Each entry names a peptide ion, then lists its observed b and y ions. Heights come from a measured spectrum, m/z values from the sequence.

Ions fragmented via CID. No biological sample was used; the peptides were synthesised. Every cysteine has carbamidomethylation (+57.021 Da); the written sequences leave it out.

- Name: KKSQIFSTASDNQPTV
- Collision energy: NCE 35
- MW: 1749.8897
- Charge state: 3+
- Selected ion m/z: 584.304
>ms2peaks
219.134 : 10 "y2+"
257.197 : 10 "b2+"
293.190 : 10 "b5++"
316.187 : 130 "y3+"
366.724 : 30 "b6++"
410.240 : 30 "b7++"
460.764 : 40 "b8++"
472.288 : 10 "b4+"
496.282 : 210 "b9++"
539.798 : 160 "b10++"
558.288 : 20 "y5+"
597.312 : 40 "b11++"
654.333 : 40 "b12++"
718.362 : 999 "b13++"
732.440 : 20 "b6+"
760.347 : 10 "y7+"
766.889 : 100 "b14++"
817.413 : 500 "b15++"
819.472 : 30 "b7+"

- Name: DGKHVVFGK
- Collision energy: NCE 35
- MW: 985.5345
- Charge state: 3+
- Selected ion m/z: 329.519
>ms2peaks
147.113 : 93 "y1+"
173.056 : 70 "b2+"
176.105 : 23 "y3++"
204.134 : 93 "y2+"
219.608 : 116 "b4++"
225.639 : 93 "y4++"
269.143 : 163 "b5++"
275.173 : 232 "y5++"
301.151 : 186 "b3+"
318.677 : 372 "b6++"
343.703 : 70 "y6++"
351.203 : 999 "y3+"
392.211 : 93 "b7++"
407.750 : 70 "y7++"
420.722 : 558 "b8++"
436.261 : 325 "y8++"
438.210 : 372 "b4+"
450.271 : 581 "y4+"
537.278 : 186 "b5+"
549.340 : 70 "y5+"
636.346 : 46 "b6+"

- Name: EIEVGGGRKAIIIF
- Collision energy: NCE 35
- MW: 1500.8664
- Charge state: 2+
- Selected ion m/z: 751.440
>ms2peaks
243.134 : 30 "b2+"
279.170 : 20 "y2+"
372.177 : 50 "b3+"
392.254 : 10 "y3+"
471.245 : 40 "b4+"
499.275 : 20 "b10++"
505.338 : 20 "y4+"
516.322 : 20 "y10++"
528.266 : 30 "b5+"
555.817 : 70 "b11++"
565.856 : 90 "y11++"
585.288 : 130 "b6+"
612.359 : 140 "b12++"
630.377 : 80 "y12++"
642.309 : 30 "b7+"
668.901 : 999 "b13++"
686.919 : 140 "y13++"
798.410 : 10 "b8+"
917.593 : 20 "y8+"
926.505 : 30 "b9+"
974.615 : 60 "y9+"
997.543 : 40 "b10+"
1031.636 : 70 "y10+"
1110.627 : 80 "b11+"
1130.704 : 10 "y11+"
1223.711 : 60 "b12+"
1259.747 : 10 "y12+"

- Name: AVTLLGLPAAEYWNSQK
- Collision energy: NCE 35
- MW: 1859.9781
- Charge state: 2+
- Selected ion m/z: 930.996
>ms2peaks
476.246 : 20 "y4+"
498.329 : 50 "b5+"
555.350 : 60 "b6+"
662.326 : 30 "y5+"
668.434 : 230 "b7+"
738.878 : 10 "y13++"
765.487 : 10 "b8+"
795.420 : 30 "y14++"
825.389 : 50 "y6+"
836.524 : 30 "b9+"
845.944 : 30 "y15++"
907.561 : 30 "b10+"
954.432 : 50 "y7+"
1025.469 : 40 "y8+"
1036.604 : 20 "b11+"
1096.506 : 20 "y9+"
1193.559 : 999 "y10+"
1199.667 : 20 "b12+"
1306.643 : 60 "y11+"
1363.664 : 210 "y12+"
1385.746 : 20 "b13+"
1476.748 : 20 "y13+"
1499.789 : 10 "b14+"

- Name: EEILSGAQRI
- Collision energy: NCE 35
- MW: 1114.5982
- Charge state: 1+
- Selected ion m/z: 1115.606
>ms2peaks
372.177 : 30 "b3+"
416.262 : 20 "y3+"
487.299 : 10 "y4+"
544.320 : 70 "y5+"
631.352 : 60 "y6+"
700.351 : 30 "b7+"
744.436 : 250 "y7+"
828.410 : 30 "b8+"
857.520 : 999 "y8+"
984.511 : 729 "b9+"
986.563 : 549 "y9+"

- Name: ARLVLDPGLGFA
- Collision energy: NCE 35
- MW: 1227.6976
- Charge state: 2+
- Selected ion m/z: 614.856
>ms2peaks
237.123 : 20 "y2+"
294.145 : 30 "y3+"
440.298 : 40 "b4+"
464.250 : 10 "y5+"
468.287 : 30 "b9++"
496.798 : 70 "b10++"
553.382 : 140 "b5+"
561.303 : 360 "y6+"
570.332 : 999 "b11++"
579.338 : 90 "y11++"
668.409 : 300 "b6+"
676.330 : 110 "y7+"
765.462 : 10 "b7+"
789.414 : 30 "y8+"
822.483 : 20 "b8+"
935.567 : 150 "b9+"
992.589 : 120 "b10+"
1001.567 : 20 "y10+"

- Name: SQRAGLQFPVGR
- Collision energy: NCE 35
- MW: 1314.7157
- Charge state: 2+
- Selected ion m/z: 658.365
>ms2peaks
216.098 : 98 "b2+"
232.140 : 65 "y2+"
307.174 : 22 "b6++"
331.209 : 22 "y3+"
352.198 : 11 "y6++"
371.204 : 33 "b7++"
372.199 : 521 "b3+"
408.740 : 43 "y7++"
428.262 : 706 "y4+"
437.251 : 54 "y8++"
443.236 : 76 "b4+"
444.738 : 87 "b8++"
472.769 : 22 "y9++"
493.264 : 65 "b9++"
500.258 : 271 "b5+"
542.799 : 239 "b10++"
550.820 : 315 "y10++"
571.309 : 65 "b11++"
575.330 : 500 "y5+"
613.342 : 195 "b6+"
614.849 : 434 "y11++"
703.389 : 282 "y6+"
741.400 : 434 "b7+"
816.473 : 152 "y7+"
873.494 : 652 "y8+"
888.469 : 782 "b8+"
944.531 : 999 "y9+"
985.521 : 11 "b9+"
1084.590 : 261 "b10+"
1141.611 : 271 "b11+"

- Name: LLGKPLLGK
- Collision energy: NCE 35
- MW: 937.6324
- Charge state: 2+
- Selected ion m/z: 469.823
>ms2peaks
147.113 : 30 "y1+"
204.134 : 40 "y2+"
206.650 : 10 "b4++"
227.175 : 150 "b2+"
284.197 : 20 "b3+"
317.218 : 30 "y3+"
356.739 : 190 "y7++"
396.771 : 10 "b8++"
412.292 : 40 "b4+"
413.281 : 440 "y8++"
509.345 : 30 "b5+"
527.355 : 310 "y5+"
622.429 : 20 "b6+"
655.450 : 40 "y6+"
712.472 : 999 "y7+"
735.513 : 70 "b7+"
792.534 : 70 "b8+"
825.556 : 50 "y8+"

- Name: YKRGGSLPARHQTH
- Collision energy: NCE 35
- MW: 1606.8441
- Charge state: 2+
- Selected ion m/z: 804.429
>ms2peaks
257.124 : 40 "y2+"
292.166 : 60 "b2+"
385.183 : 60 "y3+"
430.243 : 40 "b8++"
448.267 : 190 "b3+"
465.761 : 20 "b9++"
505.288 : 50 "b4+"
522.242 : 320 "y4+"
523.778 : 20 "y9++"
543.812 : 150 "b10++"
562.310 : 20 "b5+"
580.800 : 80 "y11++"
612.341 : 190 "b11++"
649.342 : 30 "b6+"
658.850 : 340 "y12++"
676.371 : 340 "b12++"
678.343 : 70 "y5+"
722.898 : 70 "y13++"
726.895 : 999 "b13++"
749.380 : 10 "y6+"
762.426 : 160 "b7+"
846.433 : 230 "y7+"
859.478 : 20 "b8+"
930.516 : 60 "b9+"
959.517 : 80 "y8+"
1046.549 : 70 "y9+"
1086.617 : 240 "b10+"
1103.570 : 90 "y10+"
1160.592 : 549 "y11+"
1223.676 : 10 "b11+"

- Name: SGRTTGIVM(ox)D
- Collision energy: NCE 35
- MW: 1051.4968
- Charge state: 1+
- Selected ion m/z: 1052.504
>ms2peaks
301.162 : 21 "b3+"
380.149 : 21 "y3+"
402.210 : 42 "b4+"
503.257 : 53 "b5+"
550.254 : 21 "y5+"
560.279 : 53 "b6+"
651.302 : 32 "y6+"
673.363 : 117 "b7+"
752.349 : 42 "y7+"
772.431 : 181 "b8+"
908.451 : 191 "y8+"
919.467 : 999 "b9+"
965.472 : 11 "y9+"

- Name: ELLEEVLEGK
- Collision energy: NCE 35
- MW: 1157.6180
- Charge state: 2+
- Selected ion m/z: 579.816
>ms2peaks
204.134 : 300 "y2+"
243.134 : 370 "b2+"
333.177 : 519 "y3+"
356.218 : 60 "b3+"
402.211 : 20 "y7++"
446.261 : 889 "y4+"
458.753 : 609 "y8++"
485.261 : 70 "b4+"
515.295 : 20 "y9++"
545.329 : 559 "y5+"
614.303 : 40 "b5+"
674.372 : 999 "y6+"
713.372 : 100 "b6+"
803.415 : 859 "y7+"
826.456 : 150 "b7+"
916.499 : 490 "y8+"
955.498 : 130 "b8+"
1012.520 : 30 "b9+"

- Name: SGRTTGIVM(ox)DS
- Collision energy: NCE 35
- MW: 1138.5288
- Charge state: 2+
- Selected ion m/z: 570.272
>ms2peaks
221.077 : 70 "y2+"
301.162 : 40 "b3+"
368.112 : 310 "y3+"
386.719 : 20 "b8++"
402.210 : 40 "b4+"
460.237 : 300 "b9++"
467.181 : 559 "y4+"
503.257 : 150 "b5+"
517.750 : 999 "b10++"
526.756 : 60 "y10++"
560.279 : 170 "b6+"
637.286 : 60 "y6+"
673.363 : 809 "b7+"
738.334 : 40 "y7+"
772.431 : 659 "b8+"
839.382 : 30 "y8+"
919.467 : 250 "b9+"